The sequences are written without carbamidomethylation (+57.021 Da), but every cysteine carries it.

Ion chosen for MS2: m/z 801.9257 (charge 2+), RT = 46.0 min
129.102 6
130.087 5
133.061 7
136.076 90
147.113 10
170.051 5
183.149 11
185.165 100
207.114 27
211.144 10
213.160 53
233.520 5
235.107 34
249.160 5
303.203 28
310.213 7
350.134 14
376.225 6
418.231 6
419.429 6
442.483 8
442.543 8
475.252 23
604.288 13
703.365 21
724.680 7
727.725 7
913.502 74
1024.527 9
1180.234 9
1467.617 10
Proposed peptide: VIYADQPIVEGDGVK
Conf.: very strong, 99%
PTMs: none; Molecular formula: C72H115N17O24; Theoretical neutral mass: 1601.8301 Da; Mass error: +4.2 ppm; Explained intensity: 88%; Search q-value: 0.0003; From protein: Uncharacterized protein (HMPREF9195_00178, A0AA87TG26); Measured neutral mass: 1601.837 Da; Stretches of unproven order: V1-I2, A4-Q6, P7-I8, G13-V14
Matched peaks:
129.102	y1-H2O
130.087	y1-NH3
136.076	imm Y
147.113	y1
183.149	internal PI-CO
185.165	a2
207.114	internal YA-CO
211.144	internal PI
213.160	b2
235.107	internal YA
303.203	y3
310.213	internal PIV
350.134	internal YAD
376.225	b3
418.231	y4
475.252	y5
604.288	y6
703.365	y7
913.502	y9
1024.527	y10-NH3

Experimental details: Conditions of this sample: material: cell pellet. The digesting enzyme was trypsin. For these measurements the instrument was Q Exactive.